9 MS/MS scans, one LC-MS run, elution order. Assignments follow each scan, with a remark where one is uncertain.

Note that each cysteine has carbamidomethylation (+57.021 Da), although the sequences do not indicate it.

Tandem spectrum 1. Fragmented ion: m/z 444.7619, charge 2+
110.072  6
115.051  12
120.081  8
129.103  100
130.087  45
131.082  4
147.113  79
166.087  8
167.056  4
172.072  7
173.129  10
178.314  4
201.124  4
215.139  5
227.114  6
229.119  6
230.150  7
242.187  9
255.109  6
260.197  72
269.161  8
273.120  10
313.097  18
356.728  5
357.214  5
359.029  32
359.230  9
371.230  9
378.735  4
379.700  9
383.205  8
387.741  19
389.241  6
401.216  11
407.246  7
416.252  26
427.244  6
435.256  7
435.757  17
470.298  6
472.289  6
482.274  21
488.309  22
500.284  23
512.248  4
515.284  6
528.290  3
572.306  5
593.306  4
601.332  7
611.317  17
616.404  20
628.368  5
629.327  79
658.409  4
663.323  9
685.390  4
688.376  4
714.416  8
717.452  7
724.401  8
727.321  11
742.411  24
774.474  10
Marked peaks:
115.051,b2
172.072,b3
255.109,b4-18
273.120,b4
359.230,y7(2+)
371.230,y4-18
378.735,y8-18(2+)
383.205,b5-18
387.741,y8(2+)
389.241,y4
401.216,b5
407.246,b9(2+)
416.252,y9(2+)
435.757,precursor-18(2+)
470.298,y5-18
472.289,a6
482.274,b6-18
488.309,y5
500.284,b6
601.332,b7
616.404,y6
717.452,y7
774.474,y8
Putative IDs:
  GGGTKVTVLG (firm)
Chemical formula: C38H69N11O13
Bonds covered: 8 of 9

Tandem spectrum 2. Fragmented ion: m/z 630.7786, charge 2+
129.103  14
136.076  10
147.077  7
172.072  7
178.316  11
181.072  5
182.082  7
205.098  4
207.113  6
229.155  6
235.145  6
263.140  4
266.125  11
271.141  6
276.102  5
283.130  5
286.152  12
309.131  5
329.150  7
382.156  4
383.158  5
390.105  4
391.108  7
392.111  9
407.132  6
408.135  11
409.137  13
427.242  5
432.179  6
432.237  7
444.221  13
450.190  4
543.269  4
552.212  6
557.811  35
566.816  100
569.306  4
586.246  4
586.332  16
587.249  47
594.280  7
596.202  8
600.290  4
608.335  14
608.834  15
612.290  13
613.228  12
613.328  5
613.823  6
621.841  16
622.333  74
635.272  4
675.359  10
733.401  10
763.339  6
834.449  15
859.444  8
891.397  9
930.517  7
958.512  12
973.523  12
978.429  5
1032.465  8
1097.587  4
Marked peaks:
136.076,imm(Y)
182.082,y1
207.113,a2
283.130,y2
763.339,b6
891.397,b7
978.429,b8
Putative IDs:
  SFDREQQSTY (good)
Chemical formula: C53H77N15O21
Bonds covered: 4 of 9
Taxon: Homo sapiens

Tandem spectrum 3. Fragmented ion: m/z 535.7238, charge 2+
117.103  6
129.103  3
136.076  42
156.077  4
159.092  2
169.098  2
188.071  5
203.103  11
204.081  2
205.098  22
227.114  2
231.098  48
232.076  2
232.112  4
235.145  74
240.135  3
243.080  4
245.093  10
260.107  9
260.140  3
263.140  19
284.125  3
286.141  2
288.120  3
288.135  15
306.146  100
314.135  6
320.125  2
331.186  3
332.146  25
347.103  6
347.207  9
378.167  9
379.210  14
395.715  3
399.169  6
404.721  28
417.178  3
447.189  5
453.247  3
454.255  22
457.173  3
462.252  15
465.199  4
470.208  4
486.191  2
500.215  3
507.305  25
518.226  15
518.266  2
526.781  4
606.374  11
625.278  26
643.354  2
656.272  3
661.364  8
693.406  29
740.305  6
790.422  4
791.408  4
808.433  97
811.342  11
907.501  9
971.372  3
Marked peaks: no ion series assigned
Putative IDs: not identified
Part of the spectrum fits: YVDSVKGRF (2+), giving b2 263.140, b3 378.167, y3 379.210, b4 465.199, y4 507.305, y5 606.374, y6 693.406, y7 808.433, y8 907.501

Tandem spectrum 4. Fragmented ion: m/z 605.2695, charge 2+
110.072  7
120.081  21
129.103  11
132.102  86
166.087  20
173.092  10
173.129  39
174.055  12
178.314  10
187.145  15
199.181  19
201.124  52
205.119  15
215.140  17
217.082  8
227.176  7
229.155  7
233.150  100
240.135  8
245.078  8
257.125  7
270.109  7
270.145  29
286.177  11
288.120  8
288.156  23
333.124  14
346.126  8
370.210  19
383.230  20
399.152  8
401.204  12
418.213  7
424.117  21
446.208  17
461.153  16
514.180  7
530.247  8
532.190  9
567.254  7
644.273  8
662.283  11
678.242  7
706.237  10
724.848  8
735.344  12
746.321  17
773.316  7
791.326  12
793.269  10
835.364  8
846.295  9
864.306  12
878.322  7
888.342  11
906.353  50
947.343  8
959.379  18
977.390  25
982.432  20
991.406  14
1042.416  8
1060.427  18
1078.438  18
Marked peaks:
132.102,y1
173.092,int(AT)
173.129,a2
201.124,b2
215.140,y2-18
217.082,int(SE)
233.150,y2
240.135,b3-18
245.078,int(ED)
270.109,int(DAT-18)
286.177,y3-18
288.120,int(DAT)
333.124,int(SGGM)
346.126,int(SEE)
401.204,y4-18
418.213,a5
446.208,b5
461.153,int(SEED)
530.247,y5-18
644.273,b7-18
662.283,b7
746.321,y7-18
773.316,b8-18
791.326,b8
888.342,b9-18
906.353,b9
959.379,b10-18
977.390,b10
991.406,y10-18
1060.427,b11-18
1078.438,b11
Putative IDs:
  LSGGMSEEDATL (firm)
Chemical formula: C48H80N12O22S
Bonds covered: 7 of 11
Taxon: Homo sapiens

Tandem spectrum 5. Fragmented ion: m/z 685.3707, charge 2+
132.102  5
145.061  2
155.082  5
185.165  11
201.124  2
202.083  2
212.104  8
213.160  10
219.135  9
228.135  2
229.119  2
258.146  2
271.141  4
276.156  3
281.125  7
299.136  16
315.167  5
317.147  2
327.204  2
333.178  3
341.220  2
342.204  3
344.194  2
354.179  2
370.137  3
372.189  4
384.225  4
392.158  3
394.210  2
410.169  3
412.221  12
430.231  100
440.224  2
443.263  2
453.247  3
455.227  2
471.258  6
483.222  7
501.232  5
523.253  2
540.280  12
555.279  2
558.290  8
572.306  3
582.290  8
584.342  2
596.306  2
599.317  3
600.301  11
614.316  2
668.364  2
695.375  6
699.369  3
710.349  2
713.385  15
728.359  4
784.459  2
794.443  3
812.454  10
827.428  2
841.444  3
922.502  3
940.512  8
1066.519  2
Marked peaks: no ion series assigned
Putative IDs: unknown

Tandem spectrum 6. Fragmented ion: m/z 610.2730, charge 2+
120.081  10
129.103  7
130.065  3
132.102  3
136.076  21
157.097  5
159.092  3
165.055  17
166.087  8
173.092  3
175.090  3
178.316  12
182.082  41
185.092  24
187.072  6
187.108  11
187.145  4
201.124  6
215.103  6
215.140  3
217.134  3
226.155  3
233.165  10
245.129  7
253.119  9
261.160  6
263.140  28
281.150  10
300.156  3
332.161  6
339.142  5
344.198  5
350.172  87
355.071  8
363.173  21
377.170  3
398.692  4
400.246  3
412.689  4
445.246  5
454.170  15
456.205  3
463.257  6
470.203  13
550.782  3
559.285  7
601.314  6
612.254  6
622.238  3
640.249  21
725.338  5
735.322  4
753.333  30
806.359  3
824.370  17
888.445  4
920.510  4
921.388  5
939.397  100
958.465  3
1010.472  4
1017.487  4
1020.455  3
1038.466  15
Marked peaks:
136.076,imm(Y)
159.092,imm(W)
182.082,y1
187.072,int(AD)
187.108,int(DV-28)
215.103,int(DV)
263.140,y2-18
281.150,y2
300.156,int(LAD)
339.142,b4
377.170,b7(2+)
412.689,b8(2+)
454.170,b5
470.203,b9(2+)
612.254,a6
622.238,b6-18
640.249,b6
725.338,a7
735.322,b7-18
753.333,b7
806.359,b8-18
824.370,b8
921.388,b9-18
939.397,b9
1010.472,a10
1020.455,b10-18
1038.466,b10
Putative IDs:
  SGGHDWLADVY (firm)
Chemical formula: C55H74N14O18
Bonds covered: 7 of 10
Taxon: Homo sapiens

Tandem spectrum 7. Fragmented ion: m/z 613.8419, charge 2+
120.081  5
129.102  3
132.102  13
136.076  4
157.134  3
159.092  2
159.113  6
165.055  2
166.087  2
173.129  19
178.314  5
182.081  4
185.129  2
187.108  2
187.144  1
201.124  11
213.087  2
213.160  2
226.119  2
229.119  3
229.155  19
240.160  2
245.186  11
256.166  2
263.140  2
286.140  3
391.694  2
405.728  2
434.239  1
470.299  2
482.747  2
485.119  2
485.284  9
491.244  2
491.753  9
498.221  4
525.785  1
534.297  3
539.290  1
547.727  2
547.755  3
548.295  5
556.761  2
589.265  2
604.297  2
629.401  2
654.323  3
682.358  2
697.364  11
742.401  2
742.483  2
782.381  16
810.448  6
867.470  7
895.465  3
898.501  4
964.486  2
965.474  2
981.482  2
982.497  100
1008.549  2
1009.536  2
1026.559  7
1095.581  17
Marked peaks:
132.102,y1
173.129,a2
201.124,b2
213.087,int(PD)
229.119,int(DL)
245.186,y2
286.140,int(DLG)
405.728,b7(2+)
434.239,b8(2+)
482.747,b9-18(2+)
485.284,b4
491.753,b9(2+)
498.221,int(PDLGD)
539.290,b10-18(2+)
548.295,b10(2+)
697.364,b6
742.401,y7
810.448,b7
867.470,b8
898.501,y8
964.486,b9-18
965.474,b9-17
982.497,b9
1008.549,y9-18
1009.536,y9-17
1026.559,y9
1095.581,b10
Putative IDs:
  SLQRPDLGDLL (firm)
Chemical formula: C53H91N15O18
Bonds covered: 8 of 10

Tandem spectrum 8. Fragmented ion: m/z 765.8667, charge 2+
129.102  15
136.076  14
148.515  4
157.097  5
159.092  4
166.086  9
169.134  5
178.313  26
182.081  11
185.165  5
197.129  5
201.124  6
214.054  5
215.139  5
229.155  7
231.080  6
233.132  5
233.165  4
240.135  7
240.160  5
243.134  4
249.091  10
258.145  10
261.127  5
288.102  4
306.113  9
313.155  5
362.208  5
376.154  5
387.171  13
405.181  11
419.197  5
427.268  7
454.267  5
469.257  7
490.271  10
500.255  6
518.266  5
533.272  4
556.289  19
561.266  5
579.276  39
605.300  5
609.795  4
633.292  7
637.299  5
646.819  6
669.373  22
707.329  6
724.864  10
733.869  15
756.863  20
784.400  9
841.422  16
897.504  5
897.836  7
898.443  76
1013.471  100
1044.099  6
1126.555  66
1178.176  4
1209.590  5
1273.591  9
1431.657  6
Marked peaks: no ion series assigned
Putative IDs: none found

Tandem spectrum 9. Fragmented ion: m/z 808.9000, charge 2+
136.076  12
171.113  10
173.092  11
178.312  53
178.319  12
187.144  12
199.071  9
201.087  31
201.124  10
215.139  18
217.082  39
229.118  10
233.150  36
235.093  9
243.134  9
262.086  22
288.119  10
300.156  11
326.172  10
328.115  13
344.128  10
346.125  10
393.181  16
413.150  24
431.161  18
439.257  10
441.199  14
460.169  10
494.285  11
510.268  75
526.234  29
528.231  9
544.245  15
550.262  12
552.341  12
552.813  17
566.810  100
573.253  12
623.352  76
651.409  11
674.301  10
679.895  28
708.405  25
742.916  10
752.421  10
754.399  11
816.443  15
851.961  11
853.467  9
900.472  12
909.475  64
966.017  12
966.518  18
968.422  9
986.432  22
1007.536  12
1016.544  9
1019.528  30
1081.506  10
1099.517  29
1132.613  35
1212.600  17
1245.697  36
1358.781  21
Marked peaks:
199.071,b2-18
217.082,b2
235.093,y2
288.119,y3-18
328.115,b3-18
346.125,b3
441.199,b4-18
528.231,b5-18
968.422,b9-18
986.432,b9
1081.506,b10-18
1099.517,b10
1212.600,b11
Putative IDs:
  ESELSDPVELLVAES (good)
Chemical formula: C69H113N15O29
Bonds covered: 6 of 14
Taxon: Homo sapiens

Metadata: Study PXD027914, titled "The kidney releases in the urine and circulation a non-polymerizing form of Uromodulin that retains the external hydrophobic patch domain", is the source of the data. Biological source: Homo sapiens. Experimental condition: method: Orbitrap Fusion Lumos, chymotrypsin digest, EThcD. The peptides come from proteins digested with chymotrypsin. Ions fragmented via HCD.